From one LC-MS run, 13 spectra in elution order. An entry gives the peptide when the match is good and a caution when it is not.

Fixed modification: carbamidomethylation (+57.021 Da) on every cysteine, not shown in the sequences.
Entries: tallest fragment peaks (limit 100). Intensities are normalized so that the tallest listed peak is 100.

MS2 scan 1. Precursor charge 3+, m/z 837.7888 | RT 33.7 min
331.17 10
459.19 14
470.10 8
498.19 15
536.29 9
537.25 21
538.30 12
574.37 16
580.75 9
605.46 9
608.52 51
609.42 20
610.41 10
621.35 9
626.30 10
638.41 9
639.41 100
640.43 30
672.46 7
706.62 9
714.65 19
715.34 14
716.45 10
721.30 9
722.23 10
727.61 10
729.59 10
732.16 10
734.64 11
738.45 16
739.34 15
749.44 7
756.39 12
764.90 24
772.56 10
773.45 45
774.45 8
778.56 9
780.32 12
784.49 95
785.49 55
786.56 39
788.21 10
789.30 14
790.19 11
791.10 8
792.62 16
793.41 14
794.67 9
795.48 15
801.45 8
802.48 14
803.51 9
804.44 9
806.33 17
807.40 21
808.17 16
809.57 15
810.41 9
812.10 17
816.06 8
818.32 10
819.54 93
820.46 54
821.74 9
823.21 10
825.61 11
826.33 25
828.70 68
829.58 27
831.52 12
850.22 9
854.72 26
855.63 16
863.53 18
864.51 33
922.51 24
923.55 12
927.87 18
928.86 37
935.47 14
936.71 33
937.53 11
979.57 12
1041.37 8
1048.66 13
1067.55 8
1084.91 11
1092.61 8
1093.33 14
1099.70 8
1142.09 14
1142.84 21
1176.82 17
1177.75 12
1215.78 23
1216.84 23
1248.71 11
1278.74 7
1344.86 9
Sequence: QVVNLTNKWPDRHPADTHLLR isolated at M+1
Probability correct: 0.90
Matched intensity: 22%; Residues whose order the peaks leave open: Q1-V2, N4-T6, N7-W9, P10-D11, R12-H13, A15-D16, T17-R21
Annotated peaks: b5-H2O at 536.29; y10^2 at 608.52; y5-H2O at 621.35; y5 at 639.41; y5 iso1 at 640.43; y12^2 at 714.65; y13^2 or y7-H2O at 807.40; y7 at 825.61; y8 at 922.51; y8 iso1 at 923.55; y15^2 at 928.86; b16^2 at 936.71; y18^2 at 1092.61; y19^2 at 1142.09; y10 at 1215.78; b11-NH3 at 1278.74

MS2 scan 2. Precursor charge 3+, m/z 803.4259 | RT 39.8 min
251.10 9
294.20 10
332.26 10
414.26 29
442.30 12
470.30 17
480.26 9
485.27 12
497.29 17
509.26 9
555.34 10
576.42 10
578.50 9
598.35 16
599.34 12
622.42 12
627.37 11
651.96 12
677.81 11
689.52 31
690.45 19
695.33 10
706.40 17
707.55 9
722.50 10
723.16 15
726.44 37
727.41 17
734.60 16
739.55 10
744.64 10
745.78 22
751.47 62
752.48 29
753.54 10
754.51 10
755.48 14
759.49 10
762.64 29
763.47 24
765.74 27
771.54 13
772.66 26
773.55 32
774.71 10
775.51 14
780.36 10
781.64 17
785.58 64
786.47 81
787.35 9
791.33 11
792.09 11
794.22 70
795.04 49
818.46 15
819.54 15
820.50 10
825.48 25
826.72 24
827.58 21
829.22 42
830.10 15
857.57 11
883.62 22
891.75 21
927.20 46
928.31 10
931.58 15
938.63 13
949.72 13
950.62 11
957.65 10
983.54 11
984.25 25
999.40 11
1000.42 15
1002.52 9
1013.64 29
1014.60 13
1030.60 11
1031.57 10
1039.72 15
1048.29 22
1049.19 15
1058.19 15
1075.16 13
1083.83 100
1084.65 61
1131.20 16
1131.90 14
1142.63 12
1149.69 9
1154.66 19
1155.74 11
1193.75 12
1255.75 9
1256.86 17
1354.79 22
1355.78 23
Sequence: not identified

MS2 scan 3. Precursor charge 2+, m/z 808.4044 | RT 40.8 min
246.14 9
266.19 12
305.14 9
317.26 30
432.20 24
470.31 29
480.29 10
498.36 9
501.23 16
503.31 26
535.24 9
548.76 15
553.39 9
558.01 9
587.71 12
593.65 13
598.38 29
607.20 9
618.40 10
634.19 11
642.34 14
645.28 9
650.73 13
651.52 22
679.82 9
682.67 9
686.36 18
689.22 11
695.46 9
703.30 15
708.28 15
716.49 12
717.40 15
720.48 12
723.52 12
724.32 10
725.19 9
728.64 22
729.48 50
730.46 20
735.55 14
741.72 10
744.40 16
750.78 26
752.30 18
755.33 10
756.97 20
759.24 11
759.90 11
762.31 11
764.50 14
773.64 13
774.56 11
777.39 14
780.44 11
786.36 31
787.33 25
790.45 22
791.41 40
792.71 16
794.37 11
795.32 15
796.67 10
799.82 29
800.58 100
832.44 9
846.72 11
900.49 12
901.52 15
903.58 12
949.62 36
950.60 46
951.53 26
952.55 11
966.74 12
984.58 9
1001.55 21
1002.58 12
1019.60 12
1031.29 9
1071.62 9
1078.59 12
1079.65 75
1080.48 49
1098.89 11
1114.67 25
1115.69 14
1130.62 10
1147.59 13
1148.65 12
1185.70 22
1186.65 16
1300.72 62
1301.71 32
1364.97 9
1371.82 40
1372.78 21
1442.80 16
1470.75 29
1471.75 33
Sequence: QNASLQAAITDAEQR
Probability correct: 0.40
Annotated peaks: y3 at 432.20; y4 at 503.31; y5 at 618.40; b6 at 642.34; y14^2 at 744.40; y7 at 832.44; y8 at 903.58; y14-NH3 at 1470.75

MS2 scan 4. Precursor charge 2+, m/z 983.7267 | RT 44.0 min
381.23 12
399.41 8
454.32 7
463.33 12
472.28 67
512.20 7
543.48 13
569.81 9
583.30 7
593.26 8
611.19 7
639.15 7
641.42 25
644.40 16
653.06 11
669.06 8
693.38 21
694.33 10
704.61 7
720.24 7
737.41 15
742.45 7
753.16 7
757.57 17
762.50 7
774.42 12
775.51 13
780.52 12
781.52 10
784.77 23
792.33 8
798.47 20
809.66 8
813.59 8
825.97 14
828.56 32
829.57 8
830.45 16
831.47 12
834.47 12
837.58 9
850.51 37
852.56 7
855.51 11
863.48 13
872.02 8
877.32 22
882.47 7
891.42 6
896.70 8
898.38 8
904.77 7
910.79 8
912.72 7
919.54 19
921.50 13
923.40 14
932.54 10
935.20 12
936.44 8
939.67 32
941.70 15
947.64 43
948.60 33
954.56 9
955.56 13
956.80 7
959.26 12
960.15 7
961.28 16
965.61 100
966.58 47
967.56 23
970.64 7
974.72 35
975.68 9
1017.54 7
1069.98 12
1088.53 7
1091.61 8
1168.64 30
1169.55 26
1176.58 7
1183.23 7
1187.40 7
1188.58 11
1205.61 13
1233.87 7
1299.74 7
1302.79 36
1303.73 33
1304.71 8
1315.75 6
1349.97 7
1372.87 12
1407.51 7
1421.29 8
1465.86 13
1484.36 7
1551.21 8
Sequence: unknown

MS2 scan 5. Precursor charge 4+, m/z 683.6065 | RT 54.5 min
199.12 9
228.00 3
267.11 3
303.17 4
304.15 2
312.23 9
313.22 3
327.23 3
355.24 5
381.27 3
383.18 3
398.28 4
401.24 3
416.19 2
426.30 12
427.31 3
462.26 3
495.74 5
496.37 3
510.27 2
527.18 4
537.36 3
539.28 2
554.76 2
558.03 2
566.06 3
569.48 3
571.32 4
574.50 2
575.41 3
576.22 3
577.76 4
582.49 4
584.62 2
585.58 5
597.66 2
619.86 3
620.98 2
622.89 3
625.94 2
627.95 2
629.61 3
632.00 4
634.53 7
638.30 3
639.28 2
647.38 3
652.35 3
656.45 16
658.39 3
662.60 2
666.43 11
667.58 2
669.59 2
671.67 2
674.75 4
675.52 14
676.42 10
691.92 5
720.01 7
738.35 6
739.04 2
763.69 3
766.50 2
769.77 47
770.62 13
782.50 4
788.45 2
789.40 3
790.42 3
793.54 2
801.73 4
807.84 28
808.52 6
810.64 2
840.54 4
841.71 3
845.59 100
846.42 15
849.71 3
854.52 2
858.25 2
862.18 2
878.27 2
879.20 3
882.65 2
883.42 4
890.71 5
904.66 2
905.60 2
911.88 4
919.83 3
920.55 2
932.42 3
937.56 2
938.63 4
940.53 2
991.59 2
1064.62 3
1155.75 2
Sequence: VVLNPNIHNEYGPDFAADHGLVLAR
Probability correct: 0.90
Matched intensity: 41%; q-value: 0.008; Residues whose order the peaks leave open: P5-G12, P13-G20, L21-R25
Annotated peaks: b2 at 199.12; b3 at 312.23; b4 at 426.30; b4 iso1 at 427.31; y5 at 571.32; b12^2 at 675.52; y21^3 at 769.77; y22^3 at 807.84; y23^3 at 845.59

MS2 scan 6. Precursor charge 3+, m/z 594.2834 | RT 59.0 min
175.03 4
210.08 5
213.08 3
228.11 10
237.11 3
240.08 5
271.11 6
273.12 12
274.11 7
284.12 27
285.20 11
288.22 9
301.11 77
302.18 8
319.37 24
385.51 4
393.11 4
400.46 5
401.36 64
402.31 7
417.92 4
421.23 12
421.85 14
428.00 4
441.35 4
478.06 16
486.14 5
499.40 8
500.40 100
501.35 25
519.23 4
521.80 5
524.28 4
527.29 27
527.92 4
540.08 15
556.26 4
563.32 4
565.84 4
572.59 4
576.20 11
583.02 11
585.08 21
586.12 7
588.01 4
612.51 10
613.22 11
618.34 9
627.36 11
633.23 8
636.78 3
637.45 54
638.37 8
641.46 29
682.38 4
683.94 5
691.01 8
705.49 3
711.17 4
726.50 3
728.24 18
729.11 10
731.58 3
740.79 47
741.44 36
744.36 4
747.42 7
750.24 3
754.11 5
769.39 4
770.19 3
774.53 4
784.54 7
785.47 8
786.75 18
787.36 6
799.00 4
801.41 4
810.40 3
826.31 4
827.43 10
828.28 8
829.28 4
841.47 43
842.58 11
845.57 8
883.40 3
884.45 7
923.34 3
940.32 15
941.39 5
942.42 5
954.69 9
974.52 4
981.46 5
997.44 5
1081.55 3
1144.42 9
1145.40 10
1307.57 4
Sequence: unassigned

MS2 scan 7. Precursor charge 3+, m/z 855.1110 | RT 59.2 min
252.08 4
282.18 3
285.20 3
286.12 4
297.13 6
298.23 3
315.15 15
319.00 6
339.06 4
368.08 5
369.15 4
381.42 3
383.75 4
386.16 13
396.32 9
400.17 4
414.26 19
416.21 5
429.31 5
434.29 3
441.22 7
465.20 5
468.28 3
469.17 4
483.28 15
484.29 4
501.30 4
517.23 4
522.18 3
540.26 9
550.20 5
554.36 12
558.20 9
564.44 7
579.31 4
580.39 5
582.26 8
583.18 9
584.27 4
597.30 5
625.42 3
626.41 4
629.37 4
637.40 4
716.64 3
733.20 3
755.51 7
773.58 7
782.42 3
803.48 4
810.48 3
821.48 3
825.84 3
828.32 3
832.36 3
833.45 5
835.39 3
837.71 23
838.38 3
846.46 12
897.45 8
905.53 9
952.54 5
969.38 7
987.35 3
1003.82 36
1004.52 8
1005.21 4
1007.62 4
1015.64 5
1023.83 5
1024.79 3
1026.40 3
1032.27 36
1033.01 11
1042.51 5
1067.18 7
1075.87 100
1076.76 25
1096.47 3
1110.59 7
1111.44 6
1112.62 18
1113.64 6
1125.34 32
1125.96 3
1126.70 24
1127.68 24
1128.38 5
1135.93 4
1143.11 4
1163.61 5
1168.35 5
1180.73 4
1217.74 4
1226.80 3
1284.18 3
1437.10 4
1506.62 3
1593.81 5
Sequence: unknown

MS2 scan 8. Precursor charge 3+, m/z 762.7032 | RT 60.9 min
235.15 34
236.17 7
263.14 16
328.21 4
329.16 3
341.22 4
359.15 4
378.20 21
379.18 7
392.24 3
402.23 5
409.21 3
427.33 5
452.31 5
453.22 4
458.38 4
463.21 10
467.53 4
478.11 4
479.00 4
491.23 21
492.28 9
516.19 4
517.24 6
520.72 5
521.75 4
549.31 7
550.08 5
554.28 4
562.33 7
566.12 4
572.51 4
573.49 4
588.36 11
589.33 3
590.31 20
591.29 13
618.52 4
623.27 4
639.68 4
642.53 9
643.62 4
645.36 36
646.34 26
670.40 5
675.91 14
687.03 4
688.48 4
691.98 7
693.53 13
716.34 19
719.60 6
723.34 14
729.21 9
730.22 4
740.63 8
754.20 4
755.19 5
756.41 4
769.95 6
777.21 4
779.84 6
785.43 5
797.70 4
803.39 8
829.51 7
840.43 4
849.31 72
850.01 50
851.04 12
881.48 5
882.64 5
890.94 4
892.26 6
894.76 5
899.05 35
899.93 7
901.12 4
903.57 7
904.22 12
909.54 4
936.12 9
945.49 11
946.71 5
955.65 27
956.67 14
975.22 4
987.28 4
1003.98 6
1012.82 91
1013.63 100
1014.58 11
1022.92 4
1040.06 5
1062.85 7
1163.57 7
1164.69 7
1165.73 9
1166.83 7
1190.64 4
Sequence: none found

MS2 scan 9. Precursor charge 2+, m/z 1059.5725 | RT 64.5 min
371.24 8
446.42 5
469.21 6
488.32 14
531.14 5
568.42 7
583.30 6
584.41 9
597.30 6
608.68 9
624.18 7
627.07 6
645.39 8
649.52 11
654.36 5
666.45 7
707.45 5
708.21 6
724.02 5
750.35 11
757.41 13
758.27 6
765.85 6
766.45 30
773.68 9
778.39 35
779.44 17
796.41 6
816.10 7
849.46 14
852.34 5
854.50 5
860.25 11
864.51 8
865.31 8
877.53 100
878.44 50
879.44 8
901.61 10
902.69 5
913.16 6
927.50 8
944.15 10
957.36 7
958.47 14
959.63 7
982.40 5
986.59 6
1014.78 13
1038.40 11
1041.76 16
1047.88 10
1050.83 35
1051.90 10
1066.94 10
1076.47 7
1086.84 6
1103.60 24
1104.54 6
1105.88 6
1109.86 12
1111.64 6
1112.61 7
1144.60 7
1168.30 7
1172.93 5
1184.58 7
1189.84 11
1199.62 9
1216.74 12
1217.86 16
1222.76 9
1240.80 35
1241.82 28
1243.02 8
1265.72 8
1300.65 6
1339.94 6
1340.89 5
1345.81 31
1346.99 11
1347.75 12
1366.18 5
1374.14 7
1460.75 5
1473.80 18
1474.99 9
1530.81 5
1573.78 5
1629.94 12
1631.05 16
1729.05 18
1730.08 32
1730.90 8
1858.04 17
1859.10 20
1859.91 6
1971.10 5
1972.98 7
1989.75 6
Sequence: unknown

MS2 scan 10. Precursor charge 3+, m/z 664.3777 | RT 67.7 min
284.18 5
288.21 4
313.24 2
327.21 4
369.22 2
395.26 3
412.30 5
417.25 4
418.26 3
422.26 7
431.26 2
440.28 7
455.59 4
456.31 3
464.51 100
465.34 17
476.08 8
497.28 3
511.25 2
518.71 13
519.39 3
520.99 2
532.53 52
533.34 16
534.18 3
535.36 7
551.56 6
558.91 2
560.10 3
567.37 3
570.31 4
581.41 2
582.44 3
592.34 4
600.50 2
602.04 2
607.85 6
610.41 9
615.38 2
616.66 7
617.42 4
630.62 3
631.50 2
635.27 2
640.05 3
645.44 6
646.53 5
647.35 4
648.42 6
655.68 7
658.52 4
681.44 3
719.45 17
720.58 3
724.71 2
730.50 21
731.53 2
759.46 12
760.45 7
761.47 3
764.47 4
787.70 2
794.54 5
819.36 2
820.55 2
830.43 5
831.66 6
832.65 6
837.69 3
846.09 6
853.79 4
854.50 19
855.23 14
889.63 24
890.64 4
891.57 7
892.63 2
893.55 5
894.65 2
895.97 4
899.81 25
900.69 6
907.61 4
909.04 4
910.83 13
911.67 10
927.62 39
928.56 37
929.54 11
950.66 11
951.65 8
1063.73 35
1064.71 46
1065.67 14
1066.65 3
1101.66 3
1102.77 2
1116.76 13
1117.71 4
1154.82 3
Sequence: no confident match

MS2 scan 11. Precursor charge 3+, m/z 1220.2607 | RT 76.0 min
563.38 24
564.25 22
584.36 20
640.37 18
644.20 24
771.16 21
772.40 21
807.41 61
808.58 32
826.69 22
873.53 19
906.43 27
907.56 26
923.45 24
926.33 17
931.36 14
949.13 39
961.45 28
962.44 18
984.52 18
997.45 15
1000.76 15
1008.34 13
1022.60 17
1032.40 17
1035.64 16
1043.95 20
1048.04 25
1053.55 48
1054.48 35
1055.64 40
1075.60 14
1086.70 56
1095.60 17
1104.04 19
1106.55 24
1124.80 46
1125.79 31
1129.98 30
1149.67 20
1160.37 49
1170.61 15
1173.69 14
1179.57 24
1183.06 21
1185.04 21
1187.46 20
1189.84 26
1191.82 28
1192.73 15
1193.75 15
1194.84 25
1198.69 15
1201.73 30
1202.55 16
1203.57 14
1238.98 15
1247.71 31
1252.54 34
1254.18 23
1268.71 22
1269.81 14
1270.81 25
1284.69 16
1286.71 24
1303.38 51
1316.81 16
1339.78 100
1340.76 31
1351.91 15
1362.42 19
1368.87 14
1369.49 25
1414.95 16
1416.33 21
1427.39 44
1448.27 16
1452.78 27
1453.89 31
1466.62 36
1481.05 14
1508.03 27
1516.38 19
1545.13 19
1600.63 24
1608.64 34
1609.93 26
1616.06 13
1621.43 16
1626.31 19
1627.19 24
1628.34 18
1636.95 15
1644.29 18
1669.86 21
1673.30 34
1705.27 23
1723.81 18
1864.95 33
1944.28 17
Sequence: none found

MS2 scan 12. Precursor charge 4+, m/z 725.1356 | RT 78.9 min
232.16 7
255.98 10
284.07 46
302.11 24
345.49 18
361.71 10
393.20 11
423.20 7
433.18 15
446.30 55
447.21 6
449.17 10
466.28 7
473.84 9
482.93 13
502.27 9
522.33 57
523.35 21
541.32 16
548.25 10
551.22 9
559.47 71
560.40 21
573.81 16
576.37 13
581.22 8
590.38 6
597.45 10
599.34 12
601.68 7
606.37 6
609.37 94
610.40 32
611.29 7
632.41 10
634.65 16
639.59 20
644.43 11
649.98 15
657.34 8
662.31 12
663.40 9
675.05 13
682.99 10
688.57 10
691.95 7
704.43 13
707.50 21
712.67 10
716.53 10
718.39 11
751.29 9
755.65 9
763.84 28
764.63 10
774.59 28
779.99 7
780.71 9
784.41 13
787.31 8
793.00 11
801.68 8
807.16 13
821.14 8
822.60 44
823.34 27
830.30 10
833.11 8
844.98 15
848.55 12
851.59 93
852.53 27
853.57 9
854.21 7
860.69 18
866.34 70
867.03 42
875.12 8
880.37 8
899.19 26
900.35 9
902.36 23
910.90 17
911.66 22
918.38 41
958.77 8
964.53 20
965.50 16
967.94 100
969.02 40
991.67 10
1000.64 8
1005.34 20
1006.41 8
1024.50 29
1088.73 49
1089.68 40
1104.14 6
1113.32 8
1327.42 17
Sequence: AKLSNEELLDAFKEMTLIELSEFVK
Probability correct: 0.90
Matched intensity: 29%; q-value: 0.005; Residues whose order the peaks leave open: A1-M15, F23-K25
Annotated peaks: y3 at 393.20; y8^2 at 482.93; y4 at 522.33; y4 iso1 at 523.35; y5 at 609.37; y5 iso1 at 610.40; b12-H2O^2 at 657.34; y6-H2O at 704.43; y7 at 851.59; y7 iso1 at 852.53; b15^2 at 860.69; b16^2 at 910.90; y8 at 964.53; b17^2 at 967.94; b19^2 at 1088.73

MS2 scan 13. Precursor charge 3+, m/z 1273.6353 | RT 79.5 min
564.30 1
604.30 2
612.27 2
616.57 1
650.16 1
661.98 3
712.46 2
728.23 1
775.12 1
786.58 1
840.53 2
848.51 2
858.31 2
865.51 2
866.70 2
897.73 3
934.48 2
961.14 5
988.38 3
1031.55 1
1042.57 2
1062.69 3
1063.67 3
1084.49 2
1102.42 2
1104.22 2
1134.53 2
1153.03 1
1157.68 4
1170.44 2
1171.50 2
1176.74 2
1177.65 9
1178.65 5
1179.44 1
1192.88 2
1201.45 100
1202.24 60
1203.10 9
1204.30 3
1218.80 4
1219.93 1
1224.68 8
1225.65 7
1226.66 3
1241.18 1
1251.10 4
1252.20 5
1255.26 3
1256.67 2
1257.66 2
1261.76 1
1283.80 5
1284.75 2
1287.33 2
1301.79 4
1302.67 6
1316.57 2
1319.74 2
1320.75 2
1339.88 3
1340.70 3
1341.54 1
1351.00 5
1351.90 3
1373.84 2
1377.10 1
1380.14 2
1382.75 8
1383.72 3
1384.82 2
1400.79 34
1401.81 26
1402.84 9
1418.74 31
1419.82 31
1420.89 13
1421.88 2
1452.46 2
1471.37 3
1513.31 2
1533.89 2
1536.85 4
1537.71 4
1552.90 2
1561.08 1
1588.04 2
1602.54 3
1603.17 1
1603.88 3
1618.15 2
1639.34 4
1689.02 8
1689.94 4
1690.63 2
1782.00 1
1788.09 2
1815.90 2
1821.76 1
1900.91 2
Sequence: SGVTVTAMGDSLSLVPPTWRPDLVDPFDYVEEVAR
Probability correct: 0.90
Matched intensity: 46%; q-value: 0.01; Residues whose order the peaks leave open: S1-A7, G9-L12, S13-L14, P16-D25, P26-R35
Annotated peaks: b11-H2O at 988.38; y20^2 at 1201.45; y10 at 1224.68; y10 iso1 at 1225.65; b14 at 1319.74; b14 iso1 at 1320.75; y23^2 at 1351.00; b15-H2O at 1400.79; b15-H2O iso1 at 1401.81; b15 at 1418.74; b15 iso1 at 1419.82; y13-H2O at 1533.89; y27^2 at 1536.85; y28^2 at 1602.54

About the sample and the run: The sample originates from Cutibacterium granulosum DSM 20700. Protease used: trypsin. Recorded with CID fragmentation (instrument: Orbitrap Fusion Lumos). Fragment m/z values are accurate only to about 0.5.